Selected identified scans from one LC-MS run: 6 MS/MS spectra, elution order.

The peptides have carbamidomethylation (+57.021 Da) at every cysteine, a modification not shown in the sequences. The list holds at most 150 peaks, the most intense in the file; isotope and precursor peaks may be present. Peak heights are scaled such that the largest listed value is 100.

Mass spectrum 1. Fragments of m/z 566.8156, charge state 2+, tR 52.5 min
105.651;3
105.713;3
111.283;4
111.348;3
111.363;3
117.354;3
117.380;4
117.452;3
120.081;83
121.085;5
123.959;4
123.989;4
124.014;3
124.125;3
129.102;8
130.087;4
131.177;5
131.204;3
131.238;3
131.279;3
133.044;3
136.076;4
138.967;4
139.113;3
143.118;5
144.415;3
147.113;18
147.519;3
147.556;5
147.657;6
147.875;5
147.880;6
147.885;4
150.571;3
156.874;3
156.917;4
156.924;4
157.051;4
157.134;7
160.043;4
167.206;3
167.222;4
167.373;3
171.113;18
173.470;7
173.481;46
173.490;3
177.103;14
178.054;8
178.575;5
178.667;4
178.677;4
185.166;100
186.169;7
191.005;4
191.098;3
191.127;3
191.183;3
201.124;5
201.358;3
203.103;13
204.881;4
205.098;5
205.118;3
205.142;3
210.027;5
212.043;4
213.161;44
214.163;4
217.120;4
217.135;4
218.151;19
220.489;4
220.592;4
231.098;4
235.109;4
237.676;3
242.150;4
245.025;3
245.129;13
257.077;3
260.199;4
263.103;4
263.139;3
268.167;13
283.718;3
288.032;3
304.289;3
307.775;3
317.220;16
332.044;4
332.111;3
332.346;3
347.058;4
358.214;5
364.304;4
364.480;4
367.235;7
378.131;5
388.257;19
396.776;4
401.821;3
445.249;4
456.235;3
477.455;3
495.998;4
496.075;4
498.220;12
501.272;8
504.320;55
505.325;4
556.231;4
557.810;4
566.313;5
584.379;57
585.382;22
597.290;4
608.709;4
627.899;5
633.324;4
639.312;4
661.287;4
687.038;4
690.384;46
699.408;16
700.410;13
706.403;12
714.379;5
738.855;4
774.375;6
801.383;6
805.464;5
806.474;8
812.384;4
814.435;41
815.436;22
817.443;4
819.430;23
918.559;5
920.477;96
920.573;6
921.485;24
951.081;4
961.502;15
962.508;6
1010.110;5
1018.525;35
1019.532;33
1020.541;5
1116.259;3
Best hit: LVTEGEPFLK
Reliability: 0.99
Formula: C53H85N11O16; Matched intensity: 41%
Fragment annotation:
185.17 a2
920.48 y8
120.08 imm. F
504.32 y4
690.38 y6
213.16 b2
921.49 y8 13C
819.43 y7
147.11 y1
203.10 TE-CO internal
245.13 PF internal
129.10 y1-H2O
501.27 y9-H2O^2+
186.17 a2 13C
358.21 PFL internal
121.09 imm. F 13C
201.12 VT internal
505.33 y4 13C
130.09 y1-NH3
557.81 precursor-H2O^2+
260.20 y2
217.14 PF-CO internal
231.10 TE internal
214.16 b2 13C

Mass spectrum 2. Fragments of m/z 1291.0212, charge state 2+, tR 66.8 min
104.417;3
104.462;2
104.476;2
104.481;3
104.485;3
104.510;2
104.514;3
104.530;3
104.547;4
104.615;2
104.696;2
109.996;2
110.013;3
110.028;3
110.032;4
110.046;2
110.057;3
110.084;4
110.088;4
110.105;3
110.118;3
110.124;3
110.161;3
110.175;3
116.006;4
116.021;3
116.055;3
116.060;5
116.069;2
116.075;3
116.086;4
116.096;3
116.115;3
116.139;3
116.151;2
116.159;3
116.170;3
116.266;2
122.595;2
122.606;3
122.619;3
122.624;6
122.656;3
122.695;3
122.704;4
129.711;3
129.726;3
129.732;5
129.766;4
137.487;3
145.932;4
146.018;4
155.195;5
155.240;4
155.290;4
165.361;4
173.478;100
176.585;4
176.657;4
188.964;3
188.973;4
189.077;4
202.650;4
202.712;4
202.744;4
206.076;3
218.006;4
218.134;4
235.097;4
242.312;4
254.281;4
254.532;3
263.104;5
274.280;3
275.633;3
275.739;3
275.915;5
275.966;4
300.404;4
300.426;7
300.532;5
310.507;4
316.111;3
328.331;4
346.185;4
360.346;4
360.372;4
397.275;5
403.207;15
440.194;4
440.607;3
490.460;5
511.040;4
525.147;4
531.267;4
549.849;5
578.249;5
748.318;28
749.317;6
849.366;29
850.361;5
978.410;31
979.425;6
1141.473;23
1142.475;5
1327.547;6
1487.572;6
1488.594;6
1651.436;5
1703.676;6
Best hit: FDVTDAETSQCWYETGCQGGNR
Reliability: 0.99
Formula: C106H153N31O41S2; Matched intensity: 27%
Fragment annotation:
978.41 y9
849.37 y8
748.32 y7
1141.47 y10
403.21 y4
1327.55 y11
749.32 y7 13C
1487.57 y12
263.10 b2
578.25 b5
1142.48 y10 13C
531.27 y5
346.19 y3

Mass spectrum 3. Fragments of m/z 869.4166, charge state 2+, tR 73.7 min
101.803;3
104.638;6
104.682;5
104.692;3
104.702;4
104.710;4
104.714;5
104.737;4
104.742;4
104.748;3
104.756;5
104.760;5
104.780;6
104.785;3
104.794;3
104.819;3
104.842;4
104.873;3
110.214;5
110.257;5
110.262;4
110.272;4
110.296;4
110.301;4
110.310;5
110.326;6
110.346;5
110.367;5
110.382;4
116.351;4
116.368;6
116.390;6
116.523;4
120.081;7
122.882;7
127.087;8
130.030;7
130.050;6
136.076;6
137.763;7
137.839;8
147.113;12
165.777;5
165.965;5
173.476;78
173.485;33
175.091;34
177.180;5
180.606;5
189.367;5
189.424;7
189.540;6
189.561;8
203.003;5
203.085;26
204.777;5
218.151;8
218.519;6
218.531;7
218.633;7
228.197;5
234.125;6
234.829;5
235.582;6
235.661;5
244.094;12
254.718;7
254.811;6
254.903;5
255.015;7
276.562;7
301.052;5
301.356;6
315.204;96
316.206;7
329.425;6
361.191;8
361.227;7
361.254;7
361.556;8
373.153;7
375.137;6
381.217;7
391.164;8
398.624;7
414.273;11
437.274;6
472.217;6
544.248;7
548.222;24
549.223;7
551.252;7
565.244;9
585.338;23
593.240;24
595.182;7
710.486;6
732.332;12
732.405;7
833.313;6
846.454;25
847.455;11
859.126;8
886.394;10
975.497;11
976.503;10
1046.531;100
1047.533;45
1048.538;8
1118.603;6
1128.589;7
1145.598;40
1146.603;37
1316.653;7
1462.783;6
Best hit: AMENFVAENFGNVPAK
Reliability: 0.99
Formula: C77H116N20O24S; Matched intensity: 49%
Fragment annotation:
1046.53 y10
315.20 y3
1047.53 y10 13C
1145.60 y11
1146.60 y11 13C
175.09 a2
203.09 b2
846.45 y8
593.24 b5
585.34 y6
244.09 EN internal
147.11 y1
414.27 y4
847.46 y8 13C
975.50 y9
976.50 y9 13C
565.24 a5
361.19 NFV internal
391.16 ENF internal
218.15 y2
1048.54 y10 13C2
373.15 ENF-H2O internal
732.41 y7
120.08 imm. F
316.21 y3 13C
375.14 MEN internal

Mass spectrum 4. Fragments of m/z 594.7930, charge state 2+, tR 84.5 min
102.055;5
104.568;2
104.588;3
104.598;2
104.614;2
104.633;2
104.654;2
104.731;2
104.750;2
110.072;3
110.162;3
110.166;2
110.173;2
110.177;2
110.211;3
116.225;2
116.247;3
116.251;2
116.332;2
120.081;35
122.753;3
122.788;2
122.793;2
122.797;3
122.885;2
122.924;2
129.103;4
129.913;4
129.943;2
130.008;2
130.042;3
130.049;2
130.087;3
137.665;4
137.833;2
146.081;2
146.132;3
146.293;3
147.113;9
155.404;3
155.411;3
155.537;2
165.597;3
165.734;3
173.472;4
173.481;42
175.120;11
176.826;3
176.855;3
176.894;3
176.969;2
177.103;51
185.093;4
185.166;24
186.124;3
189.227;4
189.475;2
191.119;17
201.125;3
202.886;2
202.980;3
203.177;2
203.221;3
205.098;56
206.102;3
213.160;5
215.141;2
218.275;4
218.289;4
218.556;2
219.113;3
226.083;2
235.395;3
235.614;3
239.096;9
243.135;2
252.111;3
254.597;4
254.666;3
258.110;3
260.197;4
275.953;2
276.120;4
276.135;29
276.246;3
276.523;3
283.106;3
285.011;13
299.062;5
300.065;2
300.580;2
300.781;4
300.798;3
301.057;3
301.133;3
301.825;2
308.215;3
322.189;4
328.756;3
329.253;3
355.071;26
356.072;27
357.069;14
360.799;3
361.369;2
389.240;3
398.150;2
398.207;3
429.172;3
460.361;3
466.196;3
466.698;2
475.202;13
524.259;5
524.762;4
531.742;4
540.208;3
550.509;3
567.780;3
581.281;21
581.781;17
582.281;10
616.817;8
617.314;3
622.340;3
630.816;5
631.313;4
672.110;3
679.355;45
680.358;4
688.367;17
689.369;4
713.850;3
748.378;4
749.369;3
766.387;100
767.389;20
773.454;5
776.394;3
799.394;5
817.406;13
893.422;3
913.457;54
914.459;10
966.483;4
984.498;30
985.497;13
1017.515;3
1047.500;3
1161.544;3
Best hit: GFAFSGSNVFR
Reliability: 0.99
Formula: C55H77N15O15; Matched intensity: 45%
Fragment annotation:
766.39 y7
205.10 b2
913.46 y8
177.10 a2
679.36 y6
120.08 imm. F
984.50 y9
276.14 b3
767.39 y7 13C
191.12 FA-CO internal
985.50 y9 13C
175.12 y1
914.46 y8 13C
322.19 y2
680.36 y6 13C
966.48 y9-H2O
748.38 y7-H2O
622.34 y5
206.10 b2 13C
219.11 FA internal

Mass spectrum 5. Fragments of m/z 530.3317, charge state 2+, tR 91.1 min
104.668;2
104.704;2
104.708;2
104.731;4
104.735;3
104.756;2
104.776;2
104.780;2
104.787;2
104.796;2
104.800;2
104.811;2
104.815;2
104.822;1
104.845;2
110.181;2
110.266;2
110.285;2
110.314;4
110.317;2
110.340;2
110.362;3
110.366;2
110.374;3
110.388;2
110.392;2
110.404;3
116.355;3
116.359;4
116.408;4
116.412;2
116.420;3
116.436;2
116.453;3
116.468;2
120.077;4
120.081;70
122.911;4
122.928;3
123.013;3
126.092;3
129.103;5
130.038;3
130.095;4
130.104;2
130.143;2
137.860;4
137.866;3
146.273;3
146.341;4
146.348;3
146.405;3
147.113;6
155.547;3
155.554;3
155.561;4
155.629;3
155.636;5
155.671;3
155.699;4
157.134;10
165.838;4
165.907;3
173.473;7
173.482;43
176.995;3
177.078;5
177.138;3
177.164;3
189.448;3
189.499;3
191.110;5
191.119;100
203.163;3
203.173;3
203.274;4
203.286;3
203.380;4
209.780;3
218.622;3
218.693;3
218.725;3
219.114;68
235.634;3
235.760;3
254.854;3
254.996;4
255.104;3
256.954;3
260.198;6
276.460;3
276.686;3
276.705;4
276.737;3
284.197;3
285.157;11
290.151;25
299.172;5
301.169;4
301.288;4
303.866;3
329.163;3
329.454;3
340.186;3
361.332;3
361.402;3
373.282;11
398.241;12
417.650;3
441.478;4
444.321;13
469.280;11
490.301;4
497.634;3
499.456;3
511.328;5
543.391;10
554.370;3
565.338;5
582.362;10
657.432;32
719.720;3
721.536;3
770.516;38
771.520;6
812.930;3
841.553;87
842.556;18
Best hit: AFALNVALLK
Reliability: 0.99
Formula: C51H86N12O12; Matched intensity: 57%
Fragment annotation:
191.12 a2
841.55 y8
120.08 imm. F
219.11 b2
770.52 y7
657.43 y6
290.15 b3
842.56 y8 13C
444.32 y4
398.24 ALNV internal
285.16 NVA internal
373.28 y3
543.39 y5
147.11 y1
771.52 y7 13C
260.20 y2
129.10 y1-H2O
299.17 ALN internal
284.20 VAL internal

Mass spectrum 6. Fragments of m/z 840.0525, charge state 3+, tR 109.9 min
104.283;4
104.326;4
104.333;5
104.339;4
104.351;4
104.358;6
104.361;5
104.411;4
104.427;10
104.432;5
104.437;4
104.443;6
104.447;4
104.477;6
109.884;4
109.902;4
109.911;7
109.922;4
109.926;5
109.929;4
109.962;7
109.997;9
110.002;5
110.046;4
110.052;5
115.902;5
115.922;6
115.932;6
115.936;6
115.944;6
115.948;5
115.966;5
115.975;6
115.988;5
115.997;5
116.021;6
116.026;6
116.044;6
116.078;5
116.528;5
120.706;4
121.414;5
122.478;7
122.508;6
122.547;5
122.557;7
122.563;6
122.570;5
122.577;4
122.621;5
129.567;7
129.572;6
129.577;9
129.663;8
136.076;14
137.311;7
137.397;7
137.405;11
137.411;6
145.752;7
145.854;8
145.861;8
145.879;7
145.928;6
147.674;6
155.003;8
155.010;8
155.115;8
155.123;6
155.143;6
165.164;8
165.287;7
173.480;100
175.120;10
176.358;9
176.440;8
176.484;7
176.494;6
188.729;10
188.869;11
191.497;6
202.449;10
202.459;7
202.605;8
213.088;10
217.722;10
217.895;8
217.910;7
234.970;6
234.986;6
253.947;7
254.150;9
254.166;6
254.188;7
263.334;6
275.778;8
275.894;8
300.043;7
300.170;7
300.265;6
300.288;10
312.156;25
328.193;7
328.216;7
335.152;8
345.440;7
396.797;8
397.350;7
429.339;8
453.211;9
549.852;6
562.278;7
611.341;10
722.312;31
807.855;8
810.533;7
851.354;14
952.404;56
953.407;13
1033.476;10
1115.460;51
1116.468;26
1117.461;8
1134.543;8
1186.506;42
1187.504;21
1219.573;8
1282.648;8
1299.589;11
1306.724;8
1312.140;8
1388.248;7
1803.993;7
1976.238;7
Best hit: VSPDVIYDMAQIAYTECNLCR
Reliability: 0.99
Formula: C107H168N28O36S3; Matched intensity: 28%
Fragment annotation:
952.40 y7
1115.46 y8
1186.51 y9
722.31 y5
1116.47 y8 13C
312.16 PDV internal
1187.50 y9 13C
851.35 y6
136.08 imm. Y
953.41 y7 13C
1299.59 y10
175.12 y1
611.34 b6
335.15 y2
1219.57 b11
562.28 y4

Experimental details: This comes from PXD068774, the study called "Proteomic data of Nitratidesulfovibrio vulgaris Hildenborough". The sample comes from Nitratidesulfovibrio vulgaris str. Hildenborough. The study examines how the sulfonamide antibiotic sulfamethoxazole (SMX) affects the physiology and proteome of the sulfate-reducing bacterium Nitratidesulfovibrio vulgaris Hildenborough, which transforms SMX anaerobically. Triplicate cultures grown on hydrogen plus acetate with sulfate, with or without 100 µM SMX, and SMX cultures grown with lactate and sulfate were harvested in stationary phase for label-free shotgun proteomics. Cell pellets freeze-thaw lysed, deoxycholate, DTT/IAA, in-solution trypsin digestion, BSA spike, C18 ziptip desalting; nanoLC C18 120-min gradient, Orbitrap Fusion positive mode, CID MS2 in ion trap, label-free. Sample conditions: strain: Hildenborough DSM 644; material: whole cell pellet; treatment: no sulfamethoxazole; dose: 0 µM; medium: hydrogen, acetate, sulfate; time: day 31, late stationary phase; extract: tryptic digest of crude extract. The proteins were cleaved with trypsin. Note that the data were acquired on Orbitrap Fusion with HCD fragmentation.